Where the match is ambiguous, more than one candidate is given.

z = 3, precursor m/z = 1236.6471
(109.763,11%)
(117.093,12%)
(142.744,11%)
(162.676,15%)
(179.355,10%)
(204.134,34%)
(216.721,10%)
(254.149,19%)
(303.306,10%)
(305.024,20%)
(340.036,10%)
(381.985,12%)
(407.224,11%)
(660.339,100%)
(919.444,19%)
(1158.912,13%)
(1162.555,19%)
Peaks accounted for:
- 204.13: y2
- 254.15: b3-18
- 660.34: y6
- 919.44: y9
- 1162.56: y12
Best candidate: ASIYTTISNSVAIVTDGTAILGLGNIGSVAGMPVMEGK
Probability correct: 60%

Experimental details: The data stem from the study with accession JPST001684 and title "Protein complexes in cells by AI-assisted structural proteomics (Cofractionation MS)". Origin (species): Bacillus subtilis subsp. subtilis str. 168. The protein sample was treated with trypsin for digestion. The spectra were recorded on Q Exactive.